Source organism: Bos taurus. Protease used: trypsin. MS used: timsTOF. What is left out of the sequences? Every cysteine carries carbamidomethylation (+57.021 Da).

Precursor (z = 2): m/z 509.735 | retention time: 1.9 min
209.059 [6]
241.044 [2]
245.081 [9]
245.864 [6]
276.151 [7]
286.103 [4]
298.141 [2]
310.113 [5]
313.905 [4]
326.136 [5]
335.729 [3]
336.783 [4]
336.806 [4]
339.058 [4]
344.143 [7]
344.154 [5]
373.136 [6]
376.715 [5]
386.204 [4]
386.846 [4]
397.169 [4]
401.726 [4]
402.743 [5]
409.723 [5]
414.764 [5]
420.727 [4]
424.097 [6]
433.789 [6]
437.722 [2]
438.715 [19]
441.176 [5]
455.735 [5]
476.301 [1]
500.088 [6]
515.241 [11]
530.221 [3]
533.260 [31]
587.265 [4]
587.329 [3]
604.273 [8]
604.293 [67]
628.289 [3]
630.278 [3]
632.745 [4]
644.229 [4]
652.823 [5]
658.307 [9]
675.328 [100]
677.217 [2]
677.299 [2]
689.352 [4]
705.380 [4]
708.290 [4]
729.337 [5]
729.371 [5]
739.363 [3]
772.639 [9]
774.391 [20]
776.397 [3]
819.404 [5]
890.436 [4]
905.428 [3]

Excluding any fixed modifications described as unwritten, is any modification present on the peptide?
None to report.

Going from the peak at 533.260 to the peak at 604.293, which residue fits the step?
They sit 71.033 apart, and that matches alanine (A) (residue mass 71.037).

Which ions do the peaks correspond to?
b2 = 245.081, y2 = 276.151, b3-H2O = 326.136, b3 = 344.143, y3-H2O = 386.204, b4-H2O = 397.169, y4-H2O = 515.241, y4 = 533.260, y5-NH3 = 587.265, y5 = 604.293, y6-NH3 = 658.307, y6 = 675.328, y7 = 774.391

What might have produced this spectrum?
EDVAAEQEK (very high, 99%)

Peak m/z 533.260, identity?
The signal at m/z 533.260 corresponds to y4, namely the last 4 residues (EQEK), charge 1+.